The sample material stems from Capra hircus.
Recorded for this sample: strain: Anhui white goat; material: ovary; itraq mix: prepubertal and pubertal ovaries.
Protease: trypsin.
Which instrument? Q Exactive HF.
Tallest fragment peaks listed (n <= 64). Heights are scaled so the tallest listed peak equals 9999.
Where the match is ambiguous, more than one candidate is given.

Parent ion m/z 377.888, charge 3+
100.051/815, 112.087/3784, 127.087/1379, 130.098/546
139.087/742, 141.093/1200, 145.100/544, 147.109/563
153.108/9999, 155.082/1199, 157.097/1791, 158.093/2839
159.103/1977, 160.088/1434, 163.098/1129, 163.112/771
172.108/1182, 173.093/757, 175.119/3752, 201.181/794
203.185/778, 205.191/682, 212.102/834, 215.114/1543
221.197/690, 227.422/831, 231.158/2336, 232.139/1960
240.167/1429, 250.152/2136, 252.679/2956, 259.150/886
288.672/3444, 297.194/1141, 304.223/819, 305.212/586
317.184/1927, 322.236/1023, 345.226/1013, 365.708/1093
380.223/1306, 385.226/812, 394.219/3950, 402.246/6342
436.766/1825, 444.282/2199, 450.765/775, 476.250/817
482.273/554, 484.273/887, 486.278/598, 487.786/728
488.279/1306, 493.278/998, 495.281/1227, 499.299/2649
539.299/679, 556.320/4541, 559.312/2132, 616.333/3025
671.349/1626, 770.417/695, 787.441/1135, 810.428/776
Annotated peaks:
402.246 y4
556.320 y6
394.219 b5^2
112.087 imm R-NH3
175.119 y1
288.672 b2^2
616.333 b3-NH3
158.093 y1-NH3
499.299 y5
231.158 b1^2
250.152 y5^2
559.312 b2-NH3
232.139 y2
317.184 b3^2
671.349 y7
215.114 y2-NH3
127.087 GP-CO internal
155.082 GP internal
787.441 b5
365.708 b4^2
345.226 y3
212.102 GPG internal
385.226 y4-NH3
450.765 b6^2
770.417 b5-NH3
539.299 y6-NH3
305.212 tag ion
482.273 y5-NH3
Best candidate: [iTRAQ8plex]-RDGPGLGR
Probability: 0.99
Mods: an iTRAQ 8-plex tag on the N-terminus
Intensity explained: 55%
Bonds covered: 7 of 7
Protein's organism: Capra hircus
Neutral mass: 1130.642 Da